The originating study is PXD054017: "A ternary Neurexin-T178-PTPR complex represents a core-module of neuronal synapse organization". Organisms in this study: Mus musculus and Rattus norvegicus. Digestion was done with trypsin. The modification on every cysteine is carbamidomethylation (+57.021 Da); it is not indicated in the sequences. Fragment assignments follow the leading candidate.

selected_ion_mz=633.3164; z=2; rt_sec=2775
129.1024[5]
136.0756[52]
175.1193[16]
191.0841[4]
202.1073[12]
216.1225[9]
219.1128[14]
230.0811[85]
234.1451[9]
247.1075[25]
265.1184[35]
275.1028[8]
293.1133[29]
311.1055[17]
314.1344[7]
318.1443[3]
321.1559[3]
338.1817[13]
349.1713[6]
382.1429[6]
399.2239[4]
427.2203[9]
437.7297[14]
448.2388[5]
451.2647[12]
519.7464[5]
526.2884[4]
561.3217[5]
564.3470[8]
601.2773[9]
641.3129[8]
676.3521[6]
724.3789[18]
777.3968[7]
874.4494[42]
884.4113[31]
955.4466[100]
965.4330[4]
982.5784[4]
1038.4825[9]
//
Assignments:
y1-H2O: 129.1024
immonium Y: 136.0756
y2: 234.1451
a2: 265.1184
b2-H2O: 275.1028
b2: 293.1133
int(PTD): 314.1344
y3: 349.1713
int(PTDL): 427.2203
y8++: 437.7297
y4: 448.2388
int(PTDLV): 526.2884
y5: 561.3217
int(PTDLVD): 641.3129
y6: 676.3521
y7: 777.3968
y8: 874.4494
Potential peptides:
- EYVPTDLVDSK (99%)
Mods: none
Calculated mass: 1264.6187 Da
Precursor mass error: -0.4 ppm
Matched intensity: 38%
Likely interfering peptide: YM[+15.9949]ACCLLYR/2 at m/z 633.28, with y1 175.1193, b2 311.1055, y2 338.1817, b3 382.1429, y3 451.2647, y4 564.3470, y5 724.3789, y6 884.4113, y7 955.4466